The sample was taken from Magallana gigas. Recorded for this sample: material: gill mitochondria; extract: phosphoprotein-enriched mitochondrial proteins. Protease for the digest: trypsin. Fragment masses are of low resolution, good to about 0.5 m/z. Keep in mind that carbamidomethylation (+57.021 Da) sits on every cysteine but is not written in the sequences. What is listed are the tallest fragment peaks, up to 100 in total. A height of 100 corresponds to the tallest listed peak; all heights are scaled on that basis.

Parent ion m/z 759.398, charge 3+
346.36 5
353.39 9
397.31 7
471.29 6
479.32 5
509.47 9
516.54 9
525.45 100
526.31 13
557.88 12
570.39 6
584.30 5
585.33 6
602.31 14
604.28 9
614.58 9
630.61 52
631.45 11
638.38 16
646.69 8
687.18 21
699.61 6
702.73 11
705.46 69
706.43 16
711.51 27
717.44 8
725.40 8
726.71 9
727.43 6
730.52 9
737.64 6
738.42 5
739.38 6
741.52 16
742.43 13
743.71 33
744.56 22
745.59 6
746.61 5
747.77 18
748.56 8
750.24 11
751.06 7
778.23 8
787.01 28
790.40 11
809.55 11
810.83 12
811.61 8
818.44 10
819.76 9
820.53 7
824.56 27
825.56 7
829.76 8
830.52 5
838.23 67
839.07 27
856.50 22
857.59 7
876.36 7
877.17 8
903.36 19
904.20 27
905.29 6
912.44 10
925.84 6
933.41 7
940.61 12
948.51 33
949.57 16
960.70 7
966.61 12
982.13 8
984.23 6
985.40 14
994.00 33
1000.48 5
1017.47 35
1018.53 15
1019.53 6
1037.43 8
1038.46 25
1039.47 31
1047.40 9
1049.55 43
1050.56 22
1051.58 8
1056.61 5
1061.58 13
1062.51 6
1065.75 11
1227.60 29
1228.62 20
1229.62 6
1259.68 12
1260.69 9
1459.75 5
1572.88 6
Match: AASQLMGMNLPLPQSVLQSYK
Certainty: 99%
Alternatives: none close
Theoretical neutral mass: 2275.1705 Da; Matched intensity: 44%; Precursor neutral mass: 2275.172 Da; Residues the ladder does not order: A1-L5, P13-Q14, S15-V16, L17-Q18
Marked peaks: 397.31 y3 | 638.38 y5 | 824.56 y7 | 1049.55 y9 | 1259.68 y11 | 630.61 y11^2+ | 687.18 y12^2+ | 743.71 y13^2+ | 809.55 y14^2+ | 838.23 y15^2+ | 903.36 y16^2+ | 471.29 b5 | 602.31 b6 | 790.40 b8 | 1017.47 b10 | 509.47 b10^2+ | 557.88 b11^2+ | 1227.60 b12 | 614.58 b12^2+ | 940.61 b18^2+ | 984.23 b19^2+ | 1065.75 b20^2+ | 584.30 b6-H2O | 585.33 b6-NH3 | 1000.48 b10-NH3 | 1056.61 b20-H2O^2+ | 525.45 y9^2+ or y4 | 825.56 y7 isotope | 1018.53 b10 isotope | 1050.56 y9 isotope | 1228.62 b12 isotope | 1260.69 y11 isotope